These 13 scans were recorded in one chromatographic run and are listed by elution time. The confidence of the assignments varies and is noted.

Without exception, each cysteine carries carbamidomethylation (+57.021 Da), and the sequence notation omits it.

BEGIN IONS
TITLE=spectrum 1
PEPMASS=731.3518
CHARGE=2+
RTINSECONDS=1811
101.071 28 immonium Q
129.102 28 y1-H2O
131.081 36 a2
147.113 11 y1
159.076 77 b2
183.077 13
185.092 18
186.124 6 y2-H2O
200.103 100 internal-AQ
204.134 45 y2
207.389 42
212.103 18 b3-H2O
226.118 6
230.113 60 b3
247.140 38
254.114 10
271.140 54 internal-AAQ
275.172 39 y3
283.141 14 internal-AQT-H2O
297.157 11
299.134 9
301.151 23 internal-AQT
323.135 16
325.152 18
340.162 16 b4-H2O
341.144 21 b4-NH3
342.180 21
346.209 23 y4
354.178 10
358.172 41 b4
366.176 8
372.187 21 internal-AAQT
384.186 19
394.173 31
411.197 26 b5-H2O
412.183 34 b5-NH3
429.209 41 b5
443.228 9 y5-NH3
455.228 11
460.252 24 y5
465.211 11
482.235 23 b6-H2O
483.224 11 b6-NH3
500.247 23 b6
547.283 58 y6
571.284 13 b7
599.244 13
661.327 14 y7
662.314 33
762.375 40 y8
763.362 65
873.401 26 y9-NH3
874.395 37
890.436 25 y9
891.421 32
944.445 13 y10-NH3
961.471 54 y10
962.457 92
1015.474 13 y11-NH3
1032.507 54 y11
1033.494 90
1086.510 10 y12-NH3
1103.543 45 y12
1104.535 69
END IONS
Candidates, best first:
#1 SAAQAAAQTNSNAAGK via the M+1 peak [0.45]
#2 SAAQAAAQTN[+0.9840]SNAAGK [0.30]
#3 SAAQAAAQ[+0.9840]TNSNAAGK [0.10]

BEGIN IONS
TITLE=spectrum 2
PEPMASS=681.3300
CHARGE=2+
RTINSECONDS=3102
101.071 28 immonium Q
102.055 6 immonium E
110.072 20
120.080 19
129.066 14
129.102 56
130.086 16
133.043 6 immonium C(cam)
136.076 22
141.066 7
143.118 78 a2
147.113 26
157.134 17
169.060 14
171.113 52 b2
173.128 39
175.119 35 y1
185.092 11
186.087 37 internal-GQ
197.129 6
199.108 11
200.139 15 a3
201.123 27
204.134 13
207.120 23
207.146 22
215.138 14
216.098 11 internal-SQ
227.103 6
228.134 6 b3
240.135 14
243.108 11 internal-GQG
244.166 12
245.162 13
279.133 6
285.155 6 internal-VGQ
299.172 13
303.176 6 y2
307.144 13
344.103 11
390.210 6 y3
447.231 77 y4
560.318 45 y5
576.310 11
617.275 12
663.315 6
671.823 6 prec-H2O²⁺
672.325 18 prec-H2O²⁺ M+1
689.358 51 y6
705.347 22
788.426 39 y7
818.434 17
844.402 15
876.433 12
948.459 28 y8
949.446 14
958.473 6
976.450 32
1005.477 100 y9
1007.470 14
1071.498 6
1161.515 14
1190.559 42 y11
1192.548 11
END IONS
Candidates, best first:
#1 AVGQGCVEIGSQR via the M+1 peak [0.85]
Molecular formula: C54H93N19O20S; Bond coverage: 11 of 12; Residues the ladder does not order: A1-V2

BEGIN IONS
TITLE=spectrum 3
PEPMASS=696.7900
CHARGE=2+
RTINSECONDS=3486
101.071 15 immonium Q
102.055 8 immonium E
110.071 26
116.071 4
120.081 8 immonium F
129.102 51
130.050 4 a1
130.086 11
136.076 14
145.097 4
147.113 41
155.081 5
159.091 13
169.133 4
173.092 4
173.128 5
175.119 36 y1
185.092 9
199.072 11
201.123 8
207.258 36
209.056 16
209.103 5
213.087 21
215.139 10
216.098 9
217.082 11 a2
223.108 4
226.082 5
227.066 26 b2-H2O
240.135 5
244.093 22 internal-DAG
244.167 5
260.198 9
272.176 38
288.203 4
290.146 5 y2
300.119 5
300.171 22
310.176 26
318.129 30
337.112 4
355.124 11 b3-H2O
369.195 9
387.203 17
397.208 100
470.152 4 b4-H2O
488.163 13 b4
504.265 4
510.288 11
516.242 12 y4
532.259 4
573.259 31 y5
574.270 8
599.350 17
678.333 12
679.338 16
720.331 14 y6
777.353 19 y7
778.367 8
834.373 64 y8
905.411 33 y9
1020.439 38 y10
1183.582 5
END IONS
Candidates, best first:
#1 [+42.0106]-DSQDAGGFGPEDR [0.99]
Molecular formula: C56H81N17O25; Bond coverage: 9 of 12; Residues the ladder does not order: D1-Q3, P10-E11

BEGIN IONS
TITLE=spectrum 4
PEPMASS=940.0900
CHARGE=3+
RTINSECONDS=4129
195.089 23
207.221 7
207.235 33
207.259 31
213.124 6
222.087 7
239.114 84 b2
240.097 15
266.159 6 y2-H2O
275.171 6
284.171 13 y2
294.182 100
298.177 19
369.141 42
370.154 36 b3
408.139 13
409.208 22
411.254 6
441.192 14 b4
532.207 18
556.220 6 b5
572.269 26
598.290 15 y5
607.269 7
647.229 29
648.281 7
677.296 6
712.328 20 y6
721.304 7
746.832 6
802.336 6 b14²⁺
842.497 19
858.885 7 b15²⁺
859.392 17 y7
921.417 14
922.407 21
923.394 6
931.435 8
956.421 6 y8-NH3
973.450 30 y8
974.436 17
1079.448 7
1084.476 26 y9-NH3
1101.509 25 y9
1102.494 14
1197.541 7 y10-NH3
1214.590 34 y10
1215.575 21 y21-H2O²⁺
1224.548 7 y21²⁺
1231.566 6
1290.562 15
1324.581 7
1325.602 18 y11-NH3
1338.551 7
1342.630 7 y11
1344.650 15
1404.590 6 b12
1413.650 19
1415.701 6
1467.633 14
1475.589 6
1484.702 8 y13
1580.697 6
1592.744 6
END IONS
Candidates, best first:
#1 THMADENKNEYAAQLQNFNGEQHK via the M+1 peak [0.85]
Molecular formula: C118H177N37O42S; Bond coverage: 14 of 23; Residues the ladder does not order: T1-H2, E6-Y11, G20-Q22, H23-K24

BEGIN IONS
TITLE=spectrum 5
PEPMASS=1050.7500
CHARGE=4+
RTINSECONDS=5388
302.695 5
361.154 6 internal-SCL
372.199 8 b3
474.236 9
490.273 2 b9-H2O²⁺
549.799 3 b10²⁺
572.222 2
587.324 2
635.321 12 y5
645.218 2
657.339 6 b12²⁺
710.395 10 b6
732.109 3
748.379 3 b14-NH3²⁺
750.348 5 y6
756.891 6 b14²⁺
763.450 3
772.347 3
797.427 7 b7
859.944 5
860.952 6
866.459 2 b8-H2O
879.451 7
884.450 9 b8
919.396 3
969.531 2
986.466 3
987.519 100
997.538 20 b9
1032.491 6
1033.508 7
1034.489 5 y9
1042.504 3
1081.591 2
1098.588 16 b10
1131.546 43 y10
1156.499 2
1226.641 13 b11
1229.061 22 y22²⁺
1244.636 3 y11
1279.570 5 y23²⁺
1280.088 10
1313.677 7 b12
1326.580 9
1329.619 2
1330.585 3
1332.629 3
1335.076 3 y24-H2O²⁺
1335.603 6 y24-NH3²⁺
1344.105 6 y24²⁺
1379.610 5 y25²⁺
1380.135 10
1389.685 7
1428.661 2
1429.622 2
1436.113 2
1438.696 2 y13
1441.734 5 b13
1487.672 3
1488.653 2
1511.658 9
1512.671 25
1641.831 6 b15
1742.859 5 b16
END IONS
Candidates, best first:
#1 NTRPQISSLTQSQAETPSGDMHQHEGHIPNAVDSCLQK via the M+1 peak [0.90]
Molecular formula: C172H276N56O63S2; Bond coverage: 18 of 37; Residues the ladder does not order: N1-R3, P4-I6, P17-E25, G26-H27, N30-V32, S34-K38

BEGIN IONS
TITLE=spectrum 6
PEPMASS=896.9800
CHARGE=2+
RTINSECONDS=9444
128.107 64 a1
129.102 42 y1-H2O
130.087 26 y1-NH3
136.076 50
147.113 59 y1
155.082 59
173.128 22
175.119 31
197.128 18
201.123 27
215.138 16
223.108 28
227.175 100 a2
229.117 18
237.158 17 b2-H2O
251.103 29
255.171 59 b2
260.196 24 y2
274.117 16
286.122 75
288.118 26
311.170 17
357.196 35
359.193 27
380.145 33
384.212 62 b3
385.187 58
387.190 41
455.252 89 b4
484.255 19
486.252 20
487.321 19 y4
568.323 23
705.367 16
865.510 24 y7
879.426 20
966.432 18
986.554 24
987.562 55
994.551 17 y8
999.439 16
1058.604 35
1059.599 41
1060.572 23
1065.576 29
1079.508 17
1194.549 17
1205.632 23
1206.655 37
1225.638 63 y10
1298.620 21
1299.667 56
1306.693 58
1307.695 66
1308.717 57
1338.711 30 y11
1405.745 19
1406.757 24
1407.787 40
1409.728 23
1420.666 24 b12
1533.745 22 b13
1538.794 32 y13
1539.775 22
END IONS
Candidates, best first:
#1 [+42.0106]-LVEALCAEHQINLIK [0.99]
Molecular formula: C79H133N21O24S; Bond coverage: 10 of 14; Residues the ladder does not order: L1-V2, C6-A7, H9-I11

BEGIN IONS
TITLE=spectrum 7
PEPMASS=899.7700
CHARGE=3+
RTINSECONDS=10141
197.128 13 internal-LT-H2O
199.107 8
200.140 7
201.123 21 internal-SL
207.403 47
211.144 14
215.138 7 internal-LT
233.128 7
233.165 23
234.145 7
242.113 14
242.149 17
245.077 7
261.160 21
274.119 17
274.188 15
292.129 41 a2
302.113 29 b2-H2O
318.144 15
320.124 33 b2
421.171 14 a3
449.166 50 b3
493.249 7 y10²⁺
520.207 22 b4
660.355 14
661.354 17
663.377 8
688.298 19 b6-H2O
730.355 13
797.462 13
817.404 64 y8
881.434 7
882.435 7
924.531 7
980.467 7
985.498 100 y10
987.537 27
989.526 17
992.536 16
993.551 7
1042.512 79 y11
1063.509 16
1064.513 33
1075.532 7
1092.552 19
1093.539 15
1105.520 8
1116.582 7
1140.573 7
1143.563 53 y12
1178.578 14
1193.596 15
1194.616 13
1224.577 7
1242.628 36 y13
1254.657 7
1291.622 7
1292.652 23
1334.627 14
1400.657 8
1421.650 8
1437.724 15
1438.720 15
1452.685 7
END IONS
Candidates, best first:
#1 [+42.0106]-NYEASVDSLTFSVVTGPAPSQEAGTK [0.90]
Molecular formula: C117H181N29O44; Bond coverage: 8 of 25; Residues the ladder does not order: N1-Y2, S5-V13, P17-A18, P19-K26

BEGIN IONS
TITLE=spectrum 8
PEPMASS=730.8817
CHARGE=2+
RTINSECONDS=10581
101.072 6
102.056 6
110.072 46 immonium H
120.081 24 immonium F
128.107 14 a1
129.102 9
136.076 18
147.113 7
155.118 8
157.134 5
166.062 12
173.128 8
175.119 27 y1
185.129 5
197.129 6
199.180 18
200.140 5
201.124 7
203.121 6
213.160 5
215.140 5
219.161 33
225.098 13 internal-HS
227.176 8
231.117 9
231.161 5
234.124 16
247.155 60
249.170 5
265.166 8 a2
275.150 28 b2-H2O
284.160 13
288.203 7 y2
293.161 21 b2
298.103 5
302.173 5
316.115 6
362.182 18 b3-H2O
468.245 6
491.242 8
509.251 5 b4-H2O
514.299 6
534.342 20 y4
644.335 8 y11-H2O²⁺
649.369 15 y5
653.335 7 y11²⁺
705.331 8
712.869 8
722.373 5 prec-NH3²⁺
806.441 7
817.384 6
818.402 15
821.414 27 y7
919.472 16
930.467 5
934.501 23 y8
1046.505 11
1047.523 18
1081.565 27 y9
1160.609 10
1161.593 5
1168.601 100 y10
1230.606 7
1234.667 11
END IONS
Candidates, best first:
#1 [+42.0106]-LHSFLGDDVFLR [0.99]
Molecular formula: C68H101N17O19; Bond coverage: 9 of 11; Residues the ladder does not order: G6-D7, V9-F10

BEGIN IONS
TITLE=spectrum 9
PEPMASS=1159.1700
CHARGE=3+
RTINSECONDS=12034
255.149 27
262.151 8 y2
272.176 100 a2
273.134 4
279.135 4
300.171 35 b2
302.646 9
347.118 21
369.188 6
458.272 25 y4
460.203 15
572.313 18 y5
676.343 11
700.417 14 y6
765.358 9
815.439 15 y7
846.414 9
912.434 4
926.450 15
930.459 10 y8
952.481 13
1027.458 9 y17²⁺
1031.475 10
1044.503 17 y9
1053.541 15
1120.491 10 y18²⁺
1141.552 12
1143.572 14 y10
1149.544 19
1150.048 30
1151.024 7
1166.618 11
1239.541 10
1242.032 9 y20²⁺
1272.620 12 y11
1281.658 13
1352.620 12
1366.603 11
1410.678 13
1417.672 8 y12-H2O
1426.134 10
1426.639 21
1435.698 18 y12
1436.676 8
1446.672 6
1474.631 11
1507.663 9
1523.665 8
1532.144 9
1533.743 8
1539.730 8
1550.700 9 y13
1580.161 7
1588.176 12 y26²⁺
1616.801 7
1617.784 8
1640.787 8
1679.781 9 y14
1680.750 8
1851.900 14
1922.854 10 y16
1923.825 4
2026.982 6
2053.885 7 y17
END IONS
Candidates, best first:
#1 WILDTDTFNEWMNEEDYEVNDDKNPVSR via the M+1 peak [0.75]
#2 WILDTDTFN[+0.9840]EWMNEEDYEVNDDKNPVSR [0.10]
The 1 Da shift has two readings: isotope or deamidation.

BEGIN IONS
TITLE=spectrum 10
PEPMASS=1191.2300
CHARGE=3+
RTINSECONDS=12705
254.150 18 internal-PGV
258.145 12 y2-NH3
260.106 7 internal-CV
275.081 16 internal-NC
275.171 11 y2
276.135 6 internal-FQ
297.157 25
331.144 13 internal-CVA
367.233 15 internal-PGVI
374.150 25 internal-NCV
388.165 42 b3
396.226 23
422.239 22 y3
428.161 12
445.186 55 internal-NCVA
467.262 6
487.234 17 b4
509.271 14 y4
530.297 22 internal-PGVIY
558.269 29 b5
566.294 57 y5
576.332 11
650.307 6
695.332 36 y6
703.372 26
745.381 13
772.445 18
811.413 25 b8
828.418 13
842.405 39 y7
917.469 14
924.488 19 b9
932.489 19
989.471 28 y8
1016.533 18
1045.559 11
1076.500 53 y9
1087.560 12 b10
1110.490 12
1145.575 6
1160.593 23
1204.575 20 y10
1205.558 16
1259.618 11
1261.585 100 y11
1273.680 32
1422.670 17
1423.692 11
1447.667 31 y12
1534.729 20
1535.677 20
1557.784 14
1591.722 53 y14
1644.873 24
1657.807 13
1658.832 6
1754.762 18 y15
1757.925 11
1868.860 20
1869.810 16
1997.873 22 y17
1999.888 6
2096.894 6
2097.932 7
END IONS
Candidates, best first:
#1 INCVAPGVIYSQTAVENYGSWGQSFFEGSFQK via the M+1 peak [0.85]
Molecular formula: C162H232N40O50S; Bond coverage: 20 of 31; Residues the ladder does not order: I1-C3, P6-V8, S11-V15, E16-N17, G19-S20, Q31-K32

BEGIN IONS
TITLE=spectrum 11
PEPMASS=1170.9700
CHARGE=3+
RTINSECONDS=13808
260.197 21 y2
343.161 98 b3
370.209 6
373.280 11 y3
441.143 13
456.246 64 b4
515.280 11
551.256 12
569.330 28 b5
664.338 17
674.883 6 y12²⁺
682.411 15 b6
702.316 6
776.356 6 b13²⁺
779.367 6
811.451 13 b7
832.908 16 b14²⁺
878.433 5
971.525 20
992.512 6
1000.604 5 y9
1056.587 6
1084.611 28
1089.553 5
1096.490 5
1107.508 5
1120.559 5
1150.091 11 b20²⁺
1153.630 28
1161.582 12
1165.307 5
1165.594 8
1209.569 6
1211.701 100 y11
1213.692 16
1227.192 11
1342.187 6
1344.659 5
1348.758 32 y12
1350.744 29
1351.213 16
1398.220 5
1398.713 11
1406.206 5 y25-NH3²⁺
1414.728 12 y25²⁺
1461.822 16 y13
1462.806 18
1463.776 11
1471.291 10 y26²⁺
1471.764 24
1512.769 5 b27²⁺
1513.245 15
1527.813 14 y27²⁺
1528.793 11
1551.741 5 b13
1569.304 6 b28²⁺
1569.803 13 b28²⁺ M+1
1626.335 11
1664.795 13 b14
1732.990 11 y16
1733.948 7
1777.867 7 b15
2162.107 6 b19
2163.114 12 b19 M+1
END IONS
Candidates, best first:
#1 DVQIILESCHNQNILGTILHPNGNITELLLK via the M+1 peak [0.90]
Molecular formula: C154H257N43O48S; Bond coverage: 15 of 30; Residues the ladder does not order: D1-Q3, S8-N13, G16-I18, P21-N22, G23-E27, L30-K31

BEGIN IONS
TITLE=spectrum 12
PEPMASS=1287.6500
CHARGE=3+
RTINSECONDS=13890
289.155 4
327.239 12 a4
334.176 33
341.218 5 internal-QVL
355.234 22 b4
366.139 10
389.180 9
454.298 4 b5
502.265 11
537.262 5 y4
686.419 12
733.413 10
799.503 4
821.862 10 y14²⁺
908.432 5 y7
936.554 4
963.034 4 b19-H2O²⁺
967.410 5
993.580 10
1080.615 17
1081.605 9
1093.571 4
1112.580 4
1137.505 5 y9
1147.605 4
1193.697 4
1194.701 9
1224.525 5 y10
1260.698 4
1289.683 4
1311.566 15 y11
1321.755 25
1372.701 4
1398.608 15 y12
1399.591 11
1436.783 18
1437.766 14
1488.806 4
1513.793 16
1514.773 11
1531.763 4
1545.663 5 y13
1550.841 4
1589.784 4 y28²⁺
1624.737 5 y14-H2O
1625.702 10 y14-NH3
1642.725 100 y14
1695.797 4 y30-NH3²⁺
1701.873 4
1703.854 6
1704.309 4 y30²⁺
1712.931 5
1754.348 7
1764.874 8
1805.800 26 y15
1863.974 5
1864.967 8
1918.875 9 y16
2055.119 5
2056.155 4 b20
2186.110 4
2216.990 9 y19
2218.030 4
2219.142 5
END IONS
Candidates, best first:
#1 LAAVVNN[+0.9840]LNTGQVLHVVQALYPFSSSNDEELNFEK [0.40]
#2 LAAVVN[+0.9840]NLNTGQVLHVVQALYPFSSSNDEELNFEK [0.35]
#3 LAAVVNNLNTGQVLHVVQ[+0.9840]ALYPFSSSNDEELNFEK [0.05]
Same sequence; the site is what is uncertain.

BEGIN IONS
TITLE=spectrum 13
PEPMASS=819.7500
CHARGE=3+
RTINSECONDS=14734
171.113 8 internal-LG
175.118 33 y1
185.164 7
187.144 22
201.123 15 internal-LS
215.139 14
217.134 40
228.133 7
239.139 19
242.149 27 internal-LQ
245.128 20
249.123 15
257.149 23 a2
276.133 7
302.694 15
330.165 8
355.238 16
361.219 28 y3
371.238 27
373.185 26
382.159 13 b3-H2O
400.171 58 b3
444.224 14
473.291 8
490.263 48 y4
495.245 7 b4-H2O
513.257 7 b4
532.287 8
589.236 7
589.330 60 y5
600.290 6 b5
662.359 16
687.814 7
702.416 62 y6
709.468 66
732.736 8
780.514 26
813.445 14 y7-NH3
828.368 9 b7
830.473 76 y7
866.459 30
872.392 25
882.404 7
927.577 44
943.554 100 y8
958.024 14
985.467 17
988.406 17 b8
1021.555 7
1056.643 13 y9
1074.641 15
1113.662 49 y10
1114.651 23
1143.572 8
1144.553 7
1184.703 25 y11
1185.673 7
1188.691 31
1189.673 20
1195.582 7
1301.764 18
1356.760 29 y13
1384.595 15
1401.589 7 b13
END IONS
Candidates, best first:
#1 [+42.0106]-ELDLSNNCLGDAGILQLVESVR [0.99]
Molecular formula: C103H173N29O38S; Bond coverage: 16 of 21; Residues the ladder does not order: E1-D3, G10-D11, S20-V21

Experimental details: The sample analysed here came from Homo sapiens. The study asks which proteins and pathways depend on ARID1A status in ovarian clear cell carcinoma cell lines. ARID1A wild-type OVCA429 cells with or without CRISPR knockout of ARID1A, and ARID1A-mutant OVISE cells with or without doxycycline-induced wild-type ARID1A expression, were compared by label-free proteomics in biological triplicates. Recorded for this sample: strain: OVISE; material: cultured cells; genotype: ARID1A mutant with tet-inducible wild-type ARID1A; treatment: doxycycline (ARID1A induction); dose: 1 µg/ml; time: 96 h; medium: RPMI 1640 with 10% fetal calf serum. The peptides come from proteins digested with trypsin. The experiment used HCD for fragmentation.